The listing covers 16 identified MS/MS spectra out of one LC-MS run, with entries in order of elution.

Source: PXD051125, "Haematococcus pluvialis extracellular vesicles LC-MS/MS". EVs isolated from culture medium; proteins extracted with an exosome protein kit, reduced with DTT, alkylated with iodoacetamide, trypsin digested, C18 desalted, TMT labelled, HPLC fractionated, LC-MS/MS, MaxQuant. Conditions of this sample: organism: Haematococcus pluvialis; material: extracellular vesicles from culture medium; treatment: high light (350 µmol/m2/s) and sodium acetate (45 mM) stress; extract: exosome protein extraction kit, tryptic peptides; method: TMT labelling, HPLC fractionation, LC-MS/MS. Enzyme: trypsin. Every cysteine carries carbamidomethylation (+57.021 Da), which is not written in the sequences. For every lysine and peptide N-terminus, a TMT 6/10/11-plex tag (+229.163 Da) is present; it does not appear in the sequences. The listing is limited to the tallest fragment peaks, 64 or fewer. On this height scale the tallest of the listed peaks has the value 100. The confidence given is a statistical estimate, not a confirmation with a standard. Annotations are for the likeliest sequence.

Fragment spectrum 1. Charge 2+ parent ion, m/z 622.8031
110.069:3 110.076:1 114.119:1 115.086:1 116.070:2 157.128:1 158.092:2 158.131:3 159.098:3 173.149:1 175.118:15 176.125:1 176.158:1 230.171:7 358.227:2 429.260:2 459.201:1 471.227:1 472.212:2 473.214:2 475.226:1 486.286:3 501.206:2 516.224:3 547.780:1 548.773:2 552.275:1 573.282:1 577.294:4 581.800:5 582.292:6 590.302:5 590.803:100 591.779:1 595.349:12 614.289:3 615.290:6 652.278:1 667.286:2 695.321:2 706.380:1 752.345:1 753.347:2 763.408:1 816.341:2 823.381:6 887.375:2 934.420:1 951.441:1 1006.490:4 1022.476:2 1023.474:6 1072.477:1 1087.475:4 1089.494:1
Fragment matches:
y(1) +R: 175.118
y(4) +GNE: 475.226
y(7) +GHM[Oxidation]: 816.341
y(8) +A: 887.375
b(1) +Q: 358.227
b(2) +A: 429.260
b(3) +G: 486.286
b(7)(2+): 471.227
y(1)-17: 158.092
y(6)-64: 695.321
y(7)-64: 752.345
y(8)-64: 823.381
b(5)-64: 706.380
b(5)-17: 753.347
b(6)-64: 763.408
b(8)-64: 1006.490
p-64(2+): 590.803
p-17(2+): 614.289
H immonium: 110.069
tag ion: 230.171
Sequence: QAGHM[Oxidation]GNER
Match confidence: 90%
Matched intensity: 63%; Bonds covered: 6 of 8

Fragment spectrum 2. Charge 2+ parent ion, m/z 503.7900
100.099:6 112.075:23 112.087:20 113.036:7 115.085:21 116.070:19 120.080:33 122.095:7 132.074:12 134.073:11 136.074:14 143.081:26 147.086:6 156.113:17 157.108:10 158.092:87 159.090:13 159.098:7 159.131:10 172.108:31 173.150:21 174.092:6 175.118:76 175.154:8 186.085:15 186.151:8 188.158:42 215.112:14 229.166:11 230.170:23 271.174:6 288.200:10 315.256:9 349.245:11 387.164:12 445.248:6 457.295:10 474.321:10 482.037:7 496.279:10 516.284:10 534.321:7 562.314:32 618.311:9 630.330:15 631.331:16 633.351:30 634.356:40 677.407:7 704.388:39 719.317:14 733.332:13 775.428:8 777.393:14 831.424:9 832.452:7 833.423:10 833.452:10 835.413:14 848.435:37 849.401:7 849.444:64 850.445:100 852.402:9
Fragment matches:
y(1) +R: 175.118
y(5): 445.248
y(6) +A: 516.284
y(7) +N: 630.330
b(3) +FNA: 562.314
b(4) +A: 633.351
b(5) +A: 704.388
b(6) +A: 775.428
b(7) +G: 832.452
y(1)-18: 157.108
y(1)-17: 158.092
y(2)-17: 215.112
a(1): 349.245
a(3): 534.321
R-17 immonium: 112.087
F immonium: 120.080
tag ion: 230.170
y(1)-17 M+1: 159.098
Sequence: FNAAAAGR
Match confidence: 90%
Matched intensity: 36%; Bonds covered: 7 of 7; Protein: Superoxide dismutase (sod1, Q3L2Z3); Location: 122-129

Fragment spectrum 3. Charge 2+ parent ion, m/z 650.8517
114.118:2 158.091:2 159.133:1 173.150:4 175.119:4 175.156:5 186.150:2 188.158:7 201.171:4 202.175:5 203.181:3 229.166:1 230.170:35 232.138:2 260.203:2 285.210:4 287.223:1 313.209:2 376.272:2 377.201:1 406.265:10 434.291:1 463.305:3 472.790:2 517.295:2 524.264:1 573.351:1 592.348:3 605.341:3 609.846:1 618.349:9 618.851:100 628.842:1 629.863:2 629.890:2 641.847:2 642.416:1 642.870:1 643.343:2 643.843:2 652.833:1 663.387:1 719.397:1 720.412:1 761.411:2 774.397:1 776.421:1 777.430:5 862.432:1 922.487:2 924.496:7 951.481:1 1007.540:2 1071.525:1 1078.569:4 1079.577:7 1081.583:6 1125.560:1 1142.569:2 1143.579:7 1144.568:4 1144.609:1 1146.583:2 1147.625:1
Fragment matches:
y(1) +K: 376.272
y(2) +S: 463.305
y(3) +E: 592.348
y(4) +A: 663.387
y(5) +G: 720.412
y(6) +G: 777.430
y(7) +F: 924.496
b(1) +M[Oxidation]: 377.201
b(2) +F: 524.264
b(3)-64: 517.295
b(6)-64: 774.397
p-64(2+): 618.851
p-18(2+): 641.847
tag ion: 230.170
Sequence: M[Oxidation]FGGAESK
Match confidence: 90%
Matched intensity: 54%; Bonds covered: 7 of 7

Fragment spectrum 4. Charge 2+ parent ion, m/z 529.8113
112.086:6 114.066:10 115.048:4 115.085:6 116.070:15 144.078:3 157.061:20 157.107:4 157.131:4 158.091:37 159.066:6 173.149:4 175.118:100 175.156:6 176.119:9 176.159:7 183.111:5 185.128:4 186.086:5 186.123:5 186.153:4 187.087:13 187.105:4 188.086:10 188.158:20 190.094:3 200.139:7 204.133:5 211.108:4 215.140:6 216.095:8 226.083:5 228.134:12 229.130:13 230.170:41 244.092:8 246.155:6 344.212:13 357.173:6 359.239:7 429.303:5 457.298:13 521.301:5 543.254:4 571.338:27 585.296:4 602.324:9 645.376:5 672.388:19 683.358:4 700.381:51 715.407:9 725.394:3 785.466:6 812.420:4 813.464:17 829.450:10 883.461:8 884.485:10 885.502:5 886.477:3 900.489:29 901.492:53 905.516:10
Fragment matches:
y(1) +R: 175.118
y(2) +A: 246.155
y(3) +I: 359.239
y(5) +NE: 602.324
y(6) +L: 715.407
b(1) +N: 344.212
b(2) +L: 457.298
b(3) +N: 571.338
b(4) +E: 700.381
b(5) +I: 813.464
y(1)-18: 157.107
y(1)-17: 158.091
y(2)-17: 229.130
y(5)-17: 585.296
b(4)-17: 683.358
a(2): 429.303
a(4): 672.388
a(5): 785.466
p-17(2+): 521.301
IA internal: 185.128
LN-28 internal: 200.139
NE-18 internal: 226.083
LN internal: 228.134
NE internal: 244.092
LNE internal: 357.173
R-17 immonium: 112.086
tag ion: 230.170
Sequence: NLNEIAR
Match confidence: 95%
Matched intensity: 57%; Bonds covered: 6 of 6; Protein: Fructose-bisphosphatase (HaLaN_24541, A0A699ZU35); Location: 97-103

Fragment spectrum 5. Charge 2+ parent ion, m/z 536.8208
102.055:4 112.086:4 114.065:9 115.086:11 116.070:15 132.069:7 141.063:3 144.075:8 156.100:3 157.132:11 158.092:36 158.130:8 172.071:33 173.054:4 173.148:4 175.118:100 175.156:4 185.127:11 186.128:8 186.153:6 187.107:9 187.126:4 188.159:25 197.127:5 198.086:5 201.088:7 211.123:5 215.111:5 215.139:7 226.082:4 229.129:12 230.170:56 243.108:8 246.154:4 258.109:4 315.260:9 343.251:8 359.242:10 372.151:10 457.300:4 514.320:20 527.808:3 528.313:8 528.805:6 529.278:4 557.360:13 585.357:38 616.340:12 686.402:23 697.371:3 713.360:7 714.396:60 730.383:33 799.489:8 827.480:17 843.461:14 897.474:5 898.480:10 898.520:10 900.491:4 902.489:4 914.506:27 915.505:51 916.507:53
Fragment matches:
y(1) +R: 175.118
y(2) +A: 246.154
y(3) +I: 359.242
y(6) +GAE: 616.340
y(7) +N: 730.383
b(1) +L: 343.251
b(2) +N: 457.300
b(3) +G: 514.320
b(4) +A: 585.357
b(5) +E: 714.396
b(6) +I: 827.480
b(7) +A: 898.520
y(1)-17: 158.092
y(2)-17: 229.129
y(7)-17: 713.360
b(5)-17: 697.371
a(1): 315.260
a(4): 557.360
a(5): 686.402
a(6): 799.489
p-18(2+): 527.808
p-17(2+): 528.313
NG-28 internal: 144.075
IA-28 internal: 157.132
NG internal: 172.071
IA internal: 185.127
AE internal: 201.088
NGA internal: 243.108
GAE internal: 258.109
NGAE internal: 372.151
E immonium: 102.055
R-17 immonium: 112.086
tag ion: 230.170
Sequence: LNGAEIAR
Match confidence: 99%
Matched intensity: 64%; Bonds covered: 7 of 7; Protein: Small ribosomal subunit protein uS3c (rps3, A0A0S2ICY2); Location: 869-876

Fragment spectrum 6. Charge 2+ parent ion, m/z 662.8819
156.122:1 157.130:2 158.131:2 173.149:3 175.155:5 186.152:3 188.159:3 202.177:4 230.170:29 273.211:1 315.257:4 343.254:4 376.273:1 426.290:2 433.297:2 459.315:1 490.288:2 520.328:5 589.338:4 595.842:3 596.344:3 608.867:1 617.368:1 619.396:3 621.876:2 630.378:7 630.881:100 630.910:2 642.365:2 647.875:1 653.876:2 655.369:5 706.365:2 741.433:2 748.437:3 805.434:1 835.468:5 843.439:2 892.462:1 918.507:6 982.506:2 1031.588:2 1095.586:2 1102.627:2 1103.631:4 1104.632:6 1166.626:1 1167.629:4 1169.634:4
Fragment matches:
y(1) +K: 376.273
y(2) +G: 433.297
y(3) +S: 520.328
y(4) +V: 619.396
y(5) +E: 748.437
y(6) +S: 835.468
y(7) +M[Oxidation]: 982.506
b(1) +L: 343.254
b(2) +M[Oxidation]: 490.288
b(4) +SE: 706.365
b(5) +V: 805.434
b(6) +S: 892.462
y(7)-64: 918.507
b(2)-64: 426.290
b(4)-64: 642.365
b(5)-64: 741.433
a(1): 315.257
p-64(2+): 630.881
p-18(2+): 653.876
tag ion: 230.170
Sequence: LM[Oxidation]SEVSGK
Match confidence: 90%
Matched intensity: 68%; Bonds covered: 7 of 7; Protein: 60S acidic ribosomal protein P2 (HaLaN_20224, A0A699ZL16); Location: 42-49

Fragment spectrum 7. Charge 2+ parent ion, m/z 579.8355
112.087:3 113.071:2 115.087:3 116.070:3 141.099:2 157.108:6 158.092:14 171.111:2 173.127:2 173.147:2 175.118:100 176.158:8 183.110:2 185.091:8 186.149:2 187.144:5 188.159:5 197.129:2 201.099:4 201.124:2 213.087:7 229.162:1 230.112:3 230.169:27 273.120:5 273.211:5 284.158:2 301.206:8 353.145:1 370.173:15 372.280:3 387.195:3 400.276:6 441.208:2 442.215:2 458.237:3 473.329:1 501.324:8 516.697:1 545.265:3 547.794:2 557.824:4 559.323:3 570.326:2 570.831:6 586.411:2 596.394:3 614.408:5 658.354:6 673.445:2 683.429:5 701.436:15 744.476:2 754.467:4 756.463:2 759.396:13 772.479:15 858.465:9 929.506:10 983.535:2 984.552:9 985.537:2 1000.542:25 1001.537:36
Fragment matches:
y(1) +R: 175.118
y(3) +PD: 387.195
y(4) +A: 458.237
y(5) +S: 545.265
y(6) +I: 658.354
y(7) +T: 759.396
y(8) +V: 858.465
b(1) +A: 301.206
b(2) +V: 400.276
b(3) +T: 501.324
b(4) +I: 614.408
b(5) +S: 701.436
b(6) +A: 772.479
b(8) +PD: 984.552
y(1)-18: 157.108
y(1)-17: 158.092
y(2)-17: 273.120
y(3)-17: 370.173
y(4)-17: 441.208
b(4)-18: 596.394
b(5)-18: 683.429
b(6)-18: 754.467
a(1): 273.211
a(2): 372.280
a(3): 473.329
a(4): 586.411
a(5): 673.445
a(6): 744.476
p-18(2+): 570.831
VT-28 internal: 173.127
VT-18 internal: 183.110
PD-28 internal: 185.091
VT internal: 201.124
PD internal: 213.087
R-17 immonium: 112.087
tag ion: 230.169
Sequence: AVTISAPDR
Match confidence: 99%
Matched intensity: 70%; Bonds covered: 7 of 8; Protein: K Homology domain-containing protein (HaLaN_16234, A0A699ZK01); Location: 68-76

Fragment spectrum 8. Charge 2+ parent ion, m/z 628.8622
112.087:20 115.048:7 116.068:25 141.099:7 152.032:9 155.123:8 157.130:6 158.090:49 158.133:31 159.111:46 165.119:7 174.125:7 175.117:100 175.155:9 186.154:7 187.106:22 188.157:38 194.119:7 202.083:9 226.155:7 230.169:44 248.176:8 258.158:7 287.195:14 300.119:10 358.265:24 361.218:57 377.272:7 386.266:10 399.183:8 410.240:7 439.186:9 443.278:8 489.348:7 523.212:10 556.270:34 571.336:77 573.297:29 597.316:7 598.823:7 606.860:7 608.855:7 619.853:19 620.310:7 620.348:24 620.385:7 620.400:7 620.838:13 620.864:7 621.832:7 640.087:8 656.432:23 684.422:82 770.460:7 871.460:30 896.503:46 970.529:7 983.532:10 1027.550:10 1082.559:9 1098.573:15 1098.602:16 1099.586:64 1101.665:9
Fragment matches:
y(1) +R: 175.117
y(3) +SV: 361.218
y(5) +PD: 573.297
y(8) +GQI: 871.460
y(9) +V: 970.529
b(3) +GVG: 443.278
b(4) +Q: 571.336
b(5) +I: 684.422
b(7) +PD: 896.503
b(8) +S: 983.532
y(1)-17: 158.090
y(5)-17: 556.270
a(2): 358.265
p-18(2+): 619.853
p-17(2+): 620.348
SV-28 internal: 159.111
SV internal: 187.106
PDS internal: 300.119
PDSV internal: 399.183
R-17 immonium: 112.087
tag ion: 230.169
Sequence: GVGQIPDSVR
Match confidence: 99%
Matched intensity: 60%; Bonds covered: 8 of 9

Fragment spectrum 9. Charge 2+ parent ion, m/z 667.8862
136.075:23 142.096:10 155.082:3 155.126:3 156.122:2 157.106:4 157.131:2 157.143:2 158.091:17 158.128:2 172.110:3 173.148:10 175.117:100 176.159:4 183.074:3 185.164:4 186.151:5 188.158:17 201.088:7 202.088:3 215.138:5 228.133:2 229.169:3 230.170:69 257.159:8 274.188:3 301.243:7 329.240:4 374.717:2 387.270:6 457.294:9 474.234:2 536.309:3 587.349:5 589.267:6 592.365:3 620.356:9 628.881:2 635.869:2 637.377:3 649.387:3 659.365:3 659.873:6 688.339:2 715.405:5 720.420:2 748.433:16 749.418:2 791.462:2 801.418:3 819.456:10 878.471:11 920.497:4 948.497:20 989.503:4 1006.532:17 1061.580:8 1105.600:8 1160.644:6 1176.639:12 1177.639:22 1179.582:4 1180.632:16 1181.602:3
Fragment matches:
y(1) +R: 175.117
y(2) +V: 274.188
y(3) +I: 387.270
y(5) +AE: 587.349
y(6) +Q: 715.405
y(7) +Y: 878.471
y(8) +Q: 1006.532
b(1) +V: 329.240
b(2) +Q: 457.294
b(3) +Y: 620.356
b(4) +Q: 748.433
b(5) +A: 819.456
b(6) +E: 948.497
b(7) +I: 1061.580
b(8) +V: 1160.644
y(1)-18: 157.106
y(1)-17: 158.091
y(2)-17: 257.159
y(8)-17: 989.503
a(1): 301.243
a(3): 592.365
a(4): 720.420
a(5): 791.462
a(6): 920.497
p-17(2+): 659.365
AE-18 internal: 183.074
AE internal: 201.088
Y immonium: 136.075
tag ion: 230.170
Sequence: VQYQAEIVR
Match confidence: 99%
Matched intensity: 68%; Bonds covered: 8 of 8

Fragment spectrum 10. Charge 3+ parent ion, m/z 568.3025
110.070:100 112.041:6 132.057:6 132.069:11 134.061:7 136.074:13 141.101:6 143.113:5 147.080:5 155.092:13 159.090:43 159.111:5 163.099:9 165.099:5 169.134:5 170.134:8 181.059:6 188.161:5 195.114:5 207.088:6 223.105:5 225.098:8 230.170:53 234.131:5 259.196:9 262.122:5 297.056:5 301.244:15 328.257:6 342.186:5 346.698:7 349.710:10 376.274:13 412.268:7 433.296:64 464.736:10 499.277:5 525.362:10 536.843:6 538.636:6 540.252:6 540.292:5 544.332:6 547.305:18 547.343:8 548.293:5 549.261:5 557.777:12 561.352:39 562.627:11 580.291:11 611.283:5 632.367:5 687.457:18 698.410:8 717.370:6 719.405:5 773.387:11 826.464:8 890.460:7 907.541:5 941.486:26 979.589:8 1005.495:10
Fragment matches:
y(1) +K: 376.274
y(2) +G: 433.296
y(3) +Q: 561.352
y(4) +H: 698.410
y(4)(2+): 349.710
y(6)(2+) +DD: 464.736
y(7)(2+) +W: 557.777
b(5): 890.460
b(6) +D: 1005.495
y(3)-17: 544.332
y(7)-17(2+): 549.261
b(5)-64: 826.464
b(6)-64: 941.486
a(1): 301.244
p-17(3+): 562.627
H immonium: 110.070
W immonium: 159.090
tag ion: 230.170
Sequence: VM[Oxidation]IWDDHQGK
Match confidence: 99%
Matched intensity: 57%; Bonds covered: 7 of 9; Protein: WD repeat domain phosphoinositide-interacting protein 3 (HaLaN_03441, A0A699YEA7); Location: 73-82

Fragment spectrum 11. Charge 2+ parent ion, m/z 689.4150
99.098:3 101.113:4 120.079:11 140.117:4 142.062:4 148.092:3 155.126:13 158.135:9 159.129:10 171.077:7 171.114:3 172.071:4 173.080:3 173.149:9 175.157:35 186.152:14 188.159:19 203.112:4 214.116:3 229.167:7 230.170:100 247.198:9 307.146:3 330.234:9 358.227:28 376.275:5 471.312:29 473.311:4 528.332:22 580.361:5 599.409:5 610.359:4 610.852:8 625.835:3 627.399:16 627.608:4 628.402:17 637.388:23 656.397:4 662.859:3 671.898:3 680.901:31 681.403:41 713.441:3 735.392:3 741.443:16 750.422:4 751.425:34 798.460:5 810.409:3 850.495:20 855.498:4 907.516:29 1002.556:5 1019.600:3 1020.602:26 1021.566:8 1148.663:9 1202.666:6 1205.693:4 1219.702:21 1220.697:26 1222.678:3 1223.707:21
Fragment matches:
y(1) +K: 376.275
y(3) +GF: 580.361
y(4) +G: 637.388
y(5) +N: 751.425
y(6) +V: 850.495
y(7) +G: 907.516
y(8) +L: 1020.602
b(1) +Q: 358.227
b(2) +L: 471.312
b(3) +G: 528.332
b(4) +V: 627.399
b(5) +N: 741.443
b(6) +G: 798.460
b(7) +G: 855.498
b(8) +F: 1002.556
a(1): 330.234
a(4): 599.409
p-17(2+): 680.901
F immonium: 120.079
tag ion: 230.170
p-17(2+) M+1: 681.403
Sequence: QLGVNGGFK
Match confidence: 99%
Matched intensity: 58%; Bonds covered: 8 of 8

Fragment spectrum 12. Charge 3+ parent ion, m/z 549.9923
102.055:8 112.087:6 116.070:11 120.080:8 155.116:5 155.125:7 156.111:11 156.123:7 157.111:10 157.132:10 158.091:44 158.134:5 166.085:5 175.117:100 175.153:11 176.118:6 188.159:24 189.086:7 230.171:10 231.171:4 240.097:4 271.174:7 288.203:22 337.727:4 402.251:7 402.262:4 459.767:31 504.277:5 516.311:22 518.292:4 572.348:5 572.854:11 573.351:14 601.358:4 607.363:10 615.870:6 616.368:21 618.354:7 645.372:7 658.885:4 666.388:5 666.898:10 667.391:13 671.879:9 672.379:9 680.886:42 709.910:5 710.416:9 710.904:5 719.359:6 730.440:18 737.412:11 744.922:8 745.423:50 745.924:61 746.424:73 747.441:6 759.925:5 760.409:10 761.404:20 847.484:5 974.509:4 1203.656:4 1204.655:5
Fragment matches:
y(1) +R: 175.117
y(2) +I: 288.203
y(4) +SE: 504.277
y(6) +IL: 730.440
y(8) +ED: 974.509
y(9)(2+) +K: 666.388
b(2)(2+) +SK: 337.727
b(3)(2+) +E: 402.251
b(4)(2+) +D: 459.767
b(5)(2+) +I: 516.311
b(6)(2+) +L: 572.854
b(7)(2+) +S: 616.368
b(8)(2+) +E: 680.886
y(1)-17: 158.091
y(2)-17: 271.174
b(7)-18(2+): 607.363
b(8)-18(2+): 671.879
b(8)-17(2+): 672.379
E immonium: 102.055
R-17 immonium: 112.087
tag ion: 230.171
b(6)(2+) M+1: 573.351
Sequence: SKEDILSEIR
Match confidence: 99%
Matched intensity: 46%; Bonds covered: 9 of 9

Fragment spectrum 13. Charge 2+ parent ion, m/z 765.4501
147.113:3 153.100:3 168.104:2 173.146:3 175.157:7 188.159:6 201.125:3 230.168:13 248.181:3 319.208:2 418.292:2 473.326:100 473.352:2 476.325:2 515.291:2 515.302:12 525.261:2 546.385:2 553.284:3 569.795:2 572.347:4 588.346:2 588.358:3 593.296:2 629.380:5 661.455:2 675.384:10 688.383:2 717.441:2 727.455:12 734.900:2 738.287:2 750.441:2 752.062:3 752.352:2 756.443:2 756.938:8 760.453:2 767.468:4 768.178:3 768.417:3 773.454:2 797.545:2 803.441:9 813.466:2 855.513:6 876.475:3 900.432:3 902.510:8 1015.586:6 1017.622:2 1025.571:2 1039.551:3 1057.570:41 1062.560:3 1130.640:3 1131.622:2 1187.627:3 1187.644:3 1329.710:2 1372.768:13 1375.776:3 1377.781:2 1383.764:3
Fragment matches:
y(2) +PK: 473.326
y(3) +D: 588.358
y(4) +S: 675.384
y(5) +Q: 803.441
y(6) +V: 902.510
y(7) +L: 1015.586
y(8) +D: 1130.640
y(9) +G: 1187.644
b(3) +LGD: 515.302
b(5) +LV: 727.455
b(6) +Q: 855.513
b(8) +SD: 1057.570
b(8)-18: 1039.551
p-18(2+): 756.443
p-17(2+): 756.938
tag ion: 230.168
Sequence: LGDLVQSDPK
Match confidence: 99%
Matched intensity: 63%; Bonds covered: 8 of 9

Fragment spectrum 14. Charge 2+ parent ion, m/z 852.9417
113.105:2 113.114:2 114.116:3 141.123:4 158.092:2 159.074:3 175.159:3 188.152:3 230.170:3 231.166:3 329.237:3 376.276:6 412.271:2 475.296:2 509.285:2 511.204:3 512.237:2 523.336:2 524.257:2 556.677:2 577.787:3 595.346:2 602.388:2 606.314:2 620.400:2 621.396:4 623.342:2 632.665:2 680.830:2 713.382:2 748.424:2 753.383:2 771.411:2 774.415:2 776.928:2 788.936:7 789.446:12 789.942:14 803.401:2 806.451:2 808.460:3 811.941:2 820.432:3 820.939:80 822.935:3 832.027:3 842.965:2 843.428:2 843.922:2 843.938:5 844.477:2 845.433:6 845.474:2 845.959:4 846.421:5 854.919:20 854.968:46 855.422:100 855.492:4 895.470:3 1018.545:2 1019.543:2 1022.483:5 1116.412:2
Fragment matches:
y(1) +K: 376.276
y(2) +F: 523.336
y(3) +P: 620.400
y(5) +GE: 806.451
b(1) +V: 329.237
b(3) +M[Oxidation]F: 623.342
y(3)-18: 602.388
y(5)-17: 789.446
a(3): 595.346
p-64(2+): 820.939
p-18(2+): 843.938
tag ion: 230.170
Sequence: VM[Oxidation]FEM[Oxidation]GEPFK
Match confidence: 90%
Matched intensity: 28%; Bonds covered: 6 of 9; Protein: Aminotran_1_2 domain-containing protein (HaLaN_04431, A0A699YGJ6); Location: 103-112

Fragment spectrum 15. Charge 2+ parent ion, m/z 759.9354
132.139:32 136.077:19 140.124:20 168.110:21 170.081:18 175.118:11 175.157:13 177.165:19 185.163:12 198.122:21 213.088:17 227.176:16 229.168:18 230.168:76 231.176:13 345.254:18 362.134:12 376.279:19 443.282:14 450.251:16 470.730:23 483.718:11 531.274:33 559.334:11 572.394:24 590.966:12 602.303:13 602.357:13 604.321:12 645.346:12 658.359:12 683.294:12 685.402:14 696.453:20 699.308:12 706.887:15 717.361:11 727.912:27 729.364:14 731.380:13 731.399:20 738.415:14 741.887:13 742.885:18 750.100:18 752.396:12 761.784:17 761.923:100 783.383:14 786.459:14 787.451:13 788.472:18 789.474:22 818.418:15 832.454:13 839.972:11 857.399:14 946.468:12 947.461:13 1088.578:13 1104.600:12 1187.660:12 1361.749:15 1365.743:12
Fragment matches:
y(1) +K: 376.279
y(3) +PV: 572.394
y(5) +SE: 788.472
b(2) +WD: 531.274
b(4) +SL: 731.399
b(5) +S: 818.418
b(6) +E: 947.461
tag ion: 230.168
Sequence: WDSLSEPVK
Match confidence: 90%
Matched intensity: 19%; Bonds covered: 5 of 8; Protein: CTP synthase (HaLaN_01274, A0A699YIB2); Location: 282-290

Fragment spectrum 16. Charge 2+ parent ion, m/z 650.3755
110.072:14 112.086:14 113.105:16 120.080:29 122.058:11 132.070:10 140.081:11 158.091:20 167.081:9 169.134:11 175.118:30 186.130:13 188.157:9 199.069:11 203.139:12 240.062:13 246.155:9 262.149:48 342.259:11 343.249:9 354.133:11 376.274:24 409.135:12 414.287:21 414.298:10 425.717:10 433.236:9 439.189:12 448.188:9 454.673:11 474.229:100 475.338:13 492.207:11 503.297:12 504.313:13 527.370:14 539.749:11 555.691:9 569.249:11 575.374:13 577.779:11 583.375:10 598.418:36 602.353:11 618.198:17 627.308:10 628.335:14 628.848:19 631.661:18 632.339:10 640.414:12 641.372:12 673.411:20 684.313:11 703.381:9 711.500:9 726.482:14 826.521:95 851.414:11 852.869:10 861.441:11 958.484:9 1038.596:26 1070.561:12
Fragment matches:
y(1) +R: 175.118
y(2) +S: 262.149
y(4) +PD: 474.229
b(1) +L: 343.249
b(2) +A: 414.287
b(3) +L: 527.370
b(4) +A: 598.418
b(5) +I: 711.500
b(6) +D: 826.521
b(8) +PD: 1038.596
y(1)-17: 158.091
p-18(2+): 641.372
R-17 immonium: 112.086
Sequence: LALAIDPDSR
Match confidence: 99%
Matched intensity: 41%; Bonds covered: 8 of 9